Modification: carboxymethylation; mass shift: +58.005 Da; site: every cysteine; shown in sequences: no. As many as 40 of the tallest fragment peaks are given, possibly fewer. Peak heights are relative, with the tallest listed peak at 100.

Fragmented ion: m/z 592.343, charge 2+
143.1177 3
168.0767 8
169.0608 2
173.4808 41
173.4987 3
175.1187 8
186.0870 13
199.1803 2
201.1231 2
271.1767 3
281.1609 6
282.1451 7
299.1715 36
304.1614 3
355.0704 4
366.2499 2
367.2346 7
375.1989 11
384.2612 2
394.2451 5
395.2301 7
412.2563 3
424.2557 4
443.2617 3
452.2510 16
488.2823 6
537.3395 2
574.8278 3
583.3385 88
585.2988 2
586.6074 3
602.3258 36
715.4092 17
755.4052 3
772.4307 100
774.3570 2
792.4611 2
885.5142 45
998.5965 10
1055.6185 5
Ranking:
* QGLLGINIAER (near certain, 99%)
Modified residues: none; Formula: C51H90N16O16; Matched intensity: 85%; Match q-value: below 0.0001; Order taken from the database: none
Peaks accounted for: y7 772.43, precursor-H2O 2+ 583.34, y8 885.51, y5 602.33, b3 299.17, y6 715.41, b5-NH3 452.25, b2 186.09, y3 375.20, y9 998.60, y1 175.12, b2-H2O 168.08, b3-NH3 282.15, b4-NH3 395.23, b3-H2O 281.16, y4 488.28, y10 1055.62, b4-H2O 394.25, a3 271.18, y8 2+ 443.26, y2 304.16, b4 412.26, y7-NH3 755.41, b2-NH3 169.06, y5-NH3 585.30, a4 384.26, b8-NH3 792.46

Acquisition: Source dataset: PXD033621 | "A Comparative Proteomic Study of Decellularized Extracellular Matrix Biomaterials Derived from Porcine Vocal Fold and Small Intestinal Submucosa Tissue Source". The sample was taken from Sus scrofa. Recorded for this sample: material: vocal fold; treatment: native (not decellularized). Enzyme used for proteolysis: trypsin. The spectra were recorded on Orbitrap Fusion.